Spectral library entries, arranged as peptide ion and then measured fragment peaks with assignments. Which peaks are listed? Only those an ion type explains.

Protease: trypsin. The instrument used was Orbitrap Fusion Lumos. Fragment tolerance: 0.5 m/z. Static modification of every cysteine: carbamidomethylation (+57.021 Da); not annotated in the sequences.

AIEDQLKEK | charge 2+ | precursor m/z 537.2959
129.07,"12" <y(1)-H2O>
147.10,"13" <y(1)>
157.04,"100" <a(2)>
185.09,"25" <b(2)>
258.14,"5" <y(2)-H2O>
276.26,"8" <y(2)>
386.30,"4" <y(3)-H2O>
404.20,"13" <y(3)>
436.30,"14" <y(7)-H2O²⁺>
445.21,"9" <y(7)²⁺>
501.76,"11" <y(8)²⁺>
517.36,"8" <y(4)>
628.39,"6" <y(5)-NH3>
645.34,"12" <y(5)>
743.33,"9" <y(6)-NH3>
760.38,"26" <y(6)>
761.32,"3" <y(6) M+1>
871.41,"12" <y(7)-H2O>
872.29,"3" <y(7)-H2O M+1>
889.44,"71" <y(7)>
Reliability: confident, 99%

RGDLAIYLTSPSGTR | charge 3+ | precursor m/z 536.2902
129.18,"10" <a(1)>
136.08,"96" <Imm-Y>
175.13,"9" <y(1)>
420.18,"15" <y(4)>
513.17,"45" <b(5)>
517.25,"78" <y(5)>
518.28,"14" <y(5) M+1>
598.31,"28" <a(6)>
604.33,"35" <y(6)>
626.29,"100" <b(6)>
627.32,"10" <b(6) M+1>
705.35,"63" <y(7)>
706.30,"7" <y(7) M+1>
789.43,"70" <b(7)>
790.46,"8" <b(7) M+1>
818.43,"21" <y(8)>
902.43,"8" <b(8)>
Reliability: confident, 99%

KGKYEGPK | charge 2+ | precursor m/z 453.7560
186.04,"8" <b(2)>
244.11,"12" <y(2)>
301.13,"42" <y(3)>
314.07,"20" <b(3)>
380.79,"27" <b(7)²⁺ or y(7)-H2O²⁺>
445.10,"66" <prec-H2O²⁺>
606.36,"9" <b(5)>
704.28,"5" <y(6)-NH3>
721.45,"8" <y(6)>
743.30,"5" <b(7)-NH3>
778.34,"100" <y(7)>
Reliability: confident, 99%

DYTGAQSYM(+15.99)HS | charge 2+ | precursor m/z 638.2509
110.03,"6" <Imm-H>
136.08,"15" <Imm-Y>
243.03,"20" <y(2)>
251.06,"100" <a(2)>
279.18,"9" <b(2)>
352.26,"3" <a(3)>
380.32,"11" <b(3)>
390.10,"6" <y(3)>
508.26,"7" <b(5)>
622.33,"9" <y(5)-H2O>
705.34,"5" <b(7)-H2O>
750.35,"4" <y(6)-H2O>
768.29,"5" <y(6)>
896.32,"11" <y(8)>
Reliability: confident, 99%

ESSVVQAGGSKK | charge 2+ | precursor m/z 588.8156
129.04,"9" <y(1)-H2O>
147.09,"5" <y(1)>
189.17,"6" <a(2)>
199.16,"11" <b(2)-H2O>
217.09,"7" <b(2)>
274.17,"8" <y(6)²⁺>
286.08,"25" <b(3)-H2O>
375.25,"7" <a(4)>
385.01,"17" <b(4)-H2O>
401.14,"11" <y(4)-H2O>
403.18,"6" <b(4)>
437.22,"9" <y(9)²⁺>
476.33,"9" <y(5)>
480.97,"10" <y(10)²⁺>
502.31,"7" <b(5)>
524.30,"9" <y(11)²⁺>
547.28,"39" <y(6)>
579.98,"5" <prec-H2O²⁺>
658.35,"18" <y(7)-NH3>
675.38,"49" <y(7)>
676.41,"3" <y(7) M+1>
774.34,"100" <y(8)>
873.46,"25" <y(9)>
960.57,"9" <y(10)>
961.43,"2" <y(10) M+1>
Reliability: confident, 99%